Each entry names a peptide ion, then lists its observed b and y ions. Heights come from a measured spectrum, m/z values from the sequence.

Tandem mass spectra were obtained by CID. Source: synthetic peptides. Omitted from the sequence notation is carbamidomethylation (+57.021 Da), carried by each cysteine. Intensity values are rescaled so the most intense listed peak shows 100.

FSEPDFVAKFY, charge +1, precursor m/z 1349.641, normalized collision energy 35
457.2445	4% (y3)
461.2031	1% (b4)
528.2817	8% (y4)
576.2300	1% (b5)
627.3501	3% (y5)
723.2985	4% (b6)
774.4185	11% (y6)
822.3668	15% (b7)
893.4039	17% (b8)
986.4982	32% (y8)
1021.4989	15% (b9)
1115.5408	5% (y9)
1168.5674	100% (b10)
1202.5729	2% (y10)

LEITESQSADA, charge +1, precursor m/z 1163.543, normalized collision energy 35
356.2180	2% (b3)
491.2096	3% (y5)
578.2416	11% (y6)
586.3083	7% (b5)
673.3403	6% (b6)
707.2842	4% (y7)
801.3989	26% (b7)
808.3319	6% (y8)
888.4309	21% (b8)
921.4160	12% (y9)
959.4680	41% (b9)
1074.4950	100% (b10)

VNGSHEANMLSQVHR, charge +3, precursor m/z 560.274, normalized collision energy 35
175.1190	7% (y1)
214.1186	5% (b2)
270.1561	3% (y4²⁺)
271.1401	2% (b3)
312.1779	17% (y2)
313.6721	16% (y5²⁺)
348.1590	3% (b7²⁺)
358.1721	3% (b4)
370.2141	10% (y6²⁺)
405.1805	3% (b8²⁺)
411.2463	28% (y3)
435.7343	9% (y7²⁺)
470.7007	15% (b9²⁺)
492.7558	6% (y8²⁺)
495.2310	10% (b5)
527.2427	64% (b10²⁺)
528.2744	20% (y9²⁺)
539.3049	68% (y4)
570.7587	5% (b11²⁺)
592.7957	6% (y10²⁺)
624.2736	4% (b6)
626.3369	100% (y5)
634.7880	4% (b12²⁺)
661.3251	23% (y11²⁺)
684.3223	9% (b13²⁺)
695.3107	9% (b7)
704.8411	14% (y12²⁺)
733.3519	83% (y13²⁺)
739.4210	22% (y6)
752.8517	17% (b14²⁺)
790.3734	41% (y14²⁺)
809.3536	10% (b8)
870.4614	5% (y7)
940.3942	21% (b9)
1053.4781	5% (b10)
1055.5415	3% (y9)

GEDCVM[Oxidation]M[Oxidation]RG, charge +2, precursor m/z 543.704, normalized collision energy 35
187.0713	6% (b2)
232.1404	4% (y2)
302.0983	4% (b3)
313.1435	1% (y5²⁺)
379.1758	9% (y3)
393.1588	5% (y6²⁺)
450.6722	100% (y7²⁺)
462.1289	10% (b4)
506.1883	48% (b8²⁺)
515.1935	10% (y8²⁺)
526.2112	58% (y4)
561.1973	9% (b5)
625.2796	13% (y5)
708.2327	4% (b6)
785.3103	8% (y6)
855.2681	3% (b7)
900.3372	13% (y7)

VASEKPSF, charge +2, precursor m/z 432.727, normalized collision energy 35
166.0863	29% (y1)
171.1128	31% (b2)
253.1183	6% (y2)
347.6740	6% (y6²⁺)
350.1711	6% (y3)
478.2660	6% (y4)
607.3086	6% (y5)
694.3406	100% (y6)
699.3672	6% (b7)
765.3777	11% (y7)

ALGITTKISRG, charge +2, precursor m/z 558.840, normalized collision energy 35
185.1284	8% (b2)
232.1404	1% (y2)
242.1499	16% (b3)
280.6794	1% (y5²⁺)
319.1725	12% (y3)
331.2032	3% (y6²⁺)
343.2158	3% (b7²⁺)
355.2340	8% (b4)
381.7271	13% (y7²⁺)
432.2565	28% (y4)
438.2691	13% (y8²⁺)
456.2816	5% (b5)
466.7798	90% (y9²⁺)
521.3244	23% (b10²⁺)
523.3218	17% (y10²⁺)
560.3515	2% (y5)
661.3992	40% (y6)
685.4243	5% (b7)
762.4468	100% (y7)
798.5084	6% (b8)
875.5309	4% (y8)
885.5404	1% (b9)
932.5524	27% (y9)

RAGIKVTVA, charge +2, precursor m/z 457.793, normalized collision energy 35
189.1234	10% (y2)
228.1455	4% (b2)
263.6766	2% (b5²⁺)
285.1670	2% (b3)
290.1711	7% (y3)
313.2108	20% (b6²⁺)
363.7347	21% (b7²⁺)
379.7422	11% (y8²⁺)
389.2395	4% (y4)
398.2510	52% (b4)
413.2689	100% (b8²⁺)
517.3344	2% (y5)
526.3460	32% (b5)
625.4144	72% (b6)
630.4185	1% (y6)
726.4621	21% (b7)
758.4771	1% (y8)
825.5305	1% (b8)

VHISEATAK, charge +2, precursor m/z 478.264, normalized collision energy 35
147.1128	2% (y1)
237.1346	51% (b2)
350.2187	23% (b3)
390.2347	5% (y4)
428.7298	54% (y8²⁺)
437.2507	2% (b4)
519.2773	3% (y5)
566.2933	3% (b5)
606.3093	36% (y6)
719.3934	100% (y7)
738.3781	1% (b7)
809.4152	3% (b8)

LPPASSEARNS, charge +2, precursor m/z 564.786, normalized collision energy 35
211.1441	7% (b2)
376.1939	5% (y3)
379.2340	5% (b4)
411.1910	2% (y8²⁺)
447.2310	5% (y4)
455.2431	1% (b9²⁺)
459.7174	52% (y9²⁺)
466.2660	3% (b5)
508.2438	100% (y10²⁺)
512.2645	14% (b10²⁺)
553.2980	1% (b6)
576.2736	2% (y5)
663.3057	4% (y6)
682.3406	10% (b7)
750.3376	7% (y7)
753.3777	6% (b8)
821.3748	6% (y8)
909.4789	8% (b9)
918.4276	90% (y9)